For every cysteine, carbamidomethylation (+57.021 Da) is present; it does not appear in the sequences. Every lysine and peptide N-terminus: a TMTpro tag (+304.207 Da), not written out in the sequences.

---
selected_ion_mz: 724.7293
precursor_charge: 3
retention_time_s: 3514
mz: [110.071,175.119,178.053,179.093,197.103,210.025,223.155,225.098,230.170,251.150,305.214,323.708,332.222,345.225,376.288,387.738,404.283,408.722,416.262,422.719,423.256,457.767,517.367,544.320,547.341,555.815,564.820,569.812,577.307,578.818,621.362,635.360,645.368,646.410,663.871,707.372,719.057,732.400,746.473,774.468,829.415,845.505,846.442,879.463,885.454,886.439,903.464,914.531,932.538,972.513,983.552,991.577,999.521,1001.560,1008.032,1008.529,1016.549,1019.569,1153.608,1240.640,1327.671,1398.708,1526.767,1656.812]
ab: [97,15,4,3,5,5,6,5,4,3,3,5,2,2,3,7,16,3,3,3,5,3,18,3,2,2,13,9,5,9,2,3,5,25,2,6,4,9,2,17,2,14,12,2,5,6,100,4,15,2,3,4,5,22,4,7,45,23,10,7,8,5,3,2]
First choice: VLEQASSHIGNSTQAAVR
Conf.: 99%
PTMs: only the fixed ones; Calculated monoisotopic mass: 2171.1619 Da; Intensity explained: 85%; Backbone bonds with an ion: 16 of 17; Observed mass: 2171.166 Da; Specificity: one end was not made by the enzyme
What each peak is: 903.46 (y9); 110.07 (imm. H); 1016.55 (y10); 646.41 (b3); 1019.57 (b7); 1001.56 (b7-H2O); 517.37 (b2); 774.47 (b4); 404.28 (b1); 175.12 (y1); 932.54 (b6); 845.51 (b5); 846.44 (y8); 1153.61 (y11); 569.81 (b8-H2O²⁺); 732.40 (y7); 578.82 (b8²⁺); 1327.67 (y13); 1240.64 (y12); 886.44 (y9-NH3); 223.16 (HI-CO internal); 197.10 (SH-CO internal); 577.31 (y11²⁺); 225.10 (SH internal); 645.37 (y6); 885.45 (y9-H2O); 1398.71 (y14); 914.53 (b6-H2O); 991.58 (a7); 719.06 (prec-NH3³⁺); 635.36 (b9²⁺); 376.29 (a1); 305.21 (whole tag); 416.26 (y4); 251.15 (HI internal); 544.32 (y5); 1526.77 (y15); 829.42 (y8-NH3); 663.87 (b10²⁺); 345.23 (y3); 746.47 (a4)

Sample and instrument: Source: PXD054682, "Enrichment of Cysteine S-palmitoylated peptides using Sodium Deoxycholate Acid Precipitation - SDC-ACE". The study's record names Acyrthosiphon pisum and Mus musculus. Carbonate membrane enrichment, NEM blocking of free cysteines, Lys-C/trypsin digestion, TMTpro labelling, SDC acid precipitation, DTT de-palmitoylation and iodoacetamide alkylation, high-pH RP fractionation into 20 fractions; nanoLC C18, Orbitrap Exploris 480, HCD. Experimental condition: material: tissue membrane protein fraction (pooled TMT mix of six tissues); tmt channels: kidney, heart, brain, liver, brown adipose tissue, white adipose tissue (2 replicates each), tissue mixture; extract: SDC-ACE enriched de-palmitoylated peptides; method: TMTpro labelling, high pH RP fractionation, Orbitrap Exploris 480, HCD; fraction: high pH fraction 05. Digestion of the proteins employed trypsin. These are HCD spectra.